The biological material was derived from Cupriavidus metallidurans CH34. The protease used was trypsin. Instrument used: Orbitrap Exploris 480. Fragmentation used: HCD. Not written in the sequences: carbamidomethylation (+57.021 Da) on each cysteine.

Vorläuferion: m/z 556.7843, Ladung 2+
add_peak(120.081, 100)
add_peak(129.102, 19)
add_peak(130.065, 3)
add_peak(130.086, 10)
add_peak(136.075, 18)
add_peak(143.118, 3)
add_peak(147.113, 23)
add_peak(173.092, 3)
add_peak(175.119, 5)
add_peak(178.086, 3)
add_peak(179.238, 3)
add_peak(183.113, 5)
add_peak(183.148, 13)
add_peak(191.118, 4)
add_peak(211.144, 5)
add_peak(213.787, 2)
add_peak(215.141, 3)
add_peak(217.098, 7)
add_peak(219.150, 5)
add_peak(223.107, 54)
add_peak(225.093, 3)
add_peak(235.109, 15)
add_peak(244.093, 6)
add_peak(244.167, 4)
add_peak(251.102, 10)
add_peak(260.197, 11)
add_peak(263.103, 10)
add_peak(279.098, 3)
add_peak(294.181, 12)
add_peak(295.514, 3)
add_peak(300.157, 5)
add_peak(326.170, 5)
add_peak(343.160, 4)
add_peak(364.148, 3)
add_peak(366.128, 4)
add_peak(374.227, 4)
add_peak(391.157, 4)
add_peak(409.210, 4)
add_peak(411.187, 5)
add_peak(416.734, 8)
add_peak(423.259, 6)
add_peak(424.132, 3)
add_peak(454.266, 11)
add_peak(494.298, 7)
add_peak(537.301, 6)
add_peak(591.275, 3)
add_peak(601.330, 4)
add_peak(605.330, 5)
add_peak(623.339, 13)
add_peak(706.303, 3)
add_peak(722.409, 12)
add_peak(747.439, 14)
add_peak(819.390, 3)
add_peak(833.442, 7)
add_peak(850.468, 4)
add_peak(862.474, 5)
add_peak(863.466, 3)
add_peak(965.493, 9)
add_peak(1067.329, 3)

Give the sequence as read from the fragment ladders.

The neutral mass is 1111.554 Da for the 2+ precursor at m/z 556.7843.

Reading from the C-terminal end, the y series starts at water plus a proton (19.018):
y1 147.113: +128.095 = K
y2 260.197: +113.084 = L/I
y3 423.259: +163.062 = Y
y4 494.298: +71.039 = A
y5 623.339: +129.041 = E
y6 722.409: +99.070 = V
y7 850.468: +128.059 = Q
y8 965.493: +115.025 = D
Step from the final y ion to the whole peptide (MH+): 147.07 = F

b series from the N-terminal end, starting value H+ (1.007):
b2 263.103: +262.096 = a gap consistent with D + F, or M + M
b3 391.157: +128.054 = Q

The matching sequence is FDQVEAYLK, which has a calculated mass of 1111.555 Da. The steps do not tell L from I, so the letters chosen there are not shown by the ladders.

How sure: 99%
Fragment matches:
| m/z | ion |
|---|---|
| 120.081 | F immonium |
| 147.113 | y1 |
| 129.102 | y1-H2O |
| 136.075 | Y immonium |
| 235.109 | a2 |
| 623.339 | y5 |
| 722.409 | y6 |
| 260.197 | y2 |
| 130.086 | y1-NH3 |
| 263.103 | b2 |
| 965.493 | y8 |
| 416.734 | y7-H2O++ |
| 833.442 | y7-NH3 |
| 494.298 | y4 |
| 244.093 | int DQ |
| 423.259 | y3 |
| 300.157 | int VEA |
| 605.330 | y5-H2O |
| 391.157 | b3 |
| 343.160 | int DQV |
| 850.468 | y7 |
| 364.148 | int EAY |